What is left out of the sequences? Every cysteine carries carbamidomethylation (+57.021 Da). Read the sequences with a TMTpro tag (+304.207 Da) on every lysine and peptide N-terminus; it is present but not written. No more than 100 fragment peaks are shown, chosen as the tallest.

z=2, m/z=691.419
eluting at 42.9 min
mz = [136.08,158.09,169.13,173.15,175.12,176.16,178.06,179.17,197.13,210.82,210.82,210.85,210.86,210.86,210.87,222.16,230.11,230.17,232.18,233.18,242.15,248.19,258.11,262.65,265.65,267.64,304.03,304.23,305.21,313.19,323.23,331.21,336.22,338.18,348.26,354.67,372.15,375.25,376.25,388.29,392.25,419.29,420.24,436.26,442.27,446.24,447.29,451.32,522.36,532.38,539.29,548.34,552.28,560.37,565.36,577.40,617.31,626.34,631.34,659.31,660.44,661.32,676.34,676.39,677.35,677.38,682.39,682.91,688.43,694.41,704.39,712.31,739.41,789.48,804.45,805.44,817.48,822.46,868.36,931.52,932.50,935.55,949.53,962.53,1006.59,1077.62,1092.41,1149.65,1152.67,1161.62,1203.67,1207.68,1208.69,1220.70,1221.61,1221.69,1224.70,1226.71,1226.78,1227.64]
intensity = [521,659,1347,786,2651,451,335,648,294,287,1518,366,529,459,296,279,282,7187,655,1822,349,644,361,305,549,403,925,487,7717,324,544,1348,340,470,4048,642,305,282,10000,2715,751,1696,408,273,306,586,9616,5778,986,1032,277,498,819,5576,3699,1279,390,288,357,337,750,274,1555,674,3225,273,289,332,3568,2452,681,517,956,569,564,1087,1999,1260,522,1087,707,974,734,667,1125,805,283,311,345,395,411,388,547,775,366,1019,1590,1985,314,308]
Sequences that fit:
#1 AALQENK	confident, 99%
Modified residues: only the fixed ones; Formula: C48[13C]14H106N12[15N]4O18; Monoisotopic mass: 1380.8222 Da; Residues the ladder does not order: none
Ion assignments:
mz,ion
376.25,b(1)
447.29,b(2)
305.21,cleaved tag
451.32,y(1)
560.37,b(3)
348.26,a(1)
565.36,y(2)
688.43,b(4)
694.41,y(3)
817.48,b(5)
419.29,a(2)
822.46,y(4)
1006.59,y(6)
805.44,y(4)-NH3
931.52,b(6)
532.38,a(3)
935.55,y(5)
660.44,a(4)
676.39,y(3)-H2O
789.48,a(5)
804.45,y(4)-H2O
548.34,y(2)-NH3
258.11,internal QE
242.15,internal LQ
682.91,prec-NH3++
313.19,internal ALQ
372.15,internal QEN
230.11,internal QE-CO
677.38,y(3)-NH3

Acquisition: Sample: Rattus norvegicus. The sample: strain: Wistar (RjHan:WI), male; material: liver; fraction: 1. Enzyme used for proteolysis: trypsin. Fragment spectra were generated by HCD and measured on Q Exactive HF.